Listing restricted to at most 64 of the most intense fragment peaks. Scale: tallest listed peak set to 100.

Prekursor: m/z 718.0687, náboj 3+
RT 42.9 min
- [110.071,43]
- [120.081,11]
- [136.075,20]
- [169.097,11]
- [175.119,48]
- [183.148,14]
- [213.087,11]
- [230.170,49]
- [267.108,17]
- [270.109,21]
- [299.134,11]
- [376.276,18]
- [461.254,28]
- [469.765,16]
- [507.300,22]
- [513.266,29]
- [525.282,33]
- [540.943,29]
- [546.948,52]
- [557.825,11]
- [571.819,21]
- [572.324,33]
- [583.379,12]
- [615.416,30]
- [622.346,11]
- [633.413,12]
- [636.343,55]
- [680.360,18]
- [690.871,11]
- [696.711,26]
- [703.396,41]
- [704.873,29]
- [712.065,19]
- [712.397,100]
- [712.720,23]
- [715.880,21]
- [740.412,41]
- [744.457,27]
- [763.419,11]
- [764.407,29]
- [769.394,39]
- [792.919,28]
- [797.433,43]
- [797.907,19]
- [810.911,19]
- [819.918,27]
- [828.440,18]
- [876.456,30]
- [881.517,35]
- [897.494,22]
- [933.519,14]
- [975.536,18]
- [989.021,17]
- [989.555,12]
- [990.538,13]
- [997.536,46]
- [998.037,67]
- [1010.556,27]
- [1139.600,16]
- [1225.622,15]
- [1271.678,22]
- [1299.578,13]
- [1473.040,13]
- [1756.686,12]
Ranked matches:
- [+229.1629]-TLREQGVEEHETLLLR (0.99)
Calculated mass: 2151.1851 Da; Precursor error: -0.4 ppm; Intensity explained: 43%
Peak identities: y1 +R at 175.119 | y5 at 615.416 | y6 +E at 744.457 | y7 +H at 881.517 | y8 +E at 1010.556 | y9 +E at 1139.600 | b7++ at 507.300 | b8++ +E at 571.819 | b9 +E at 1271.678 | b9++ at 636.343 | b10++ +H at 704.873 | b11++ +E at 769.394 | b12++ +T at 819.918 | b13++ +L at 876.456 | b15++ +LL at 989.555 | b3-NH3 at 583.379 | b6-NH3 at 897.494 | b12-H2O++ at 810.911 | precursor-H2O+++ at 712.065 | precursor-NH3+++ at 712.397 | H immonium at 110.071 | whole tag at 230.170

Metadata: The sample originates from Felis catus. Sample conditions: material: kidney medulla. Proteolysis: trypsin. The peptides were measured on Orbitrap Fusion Lumos.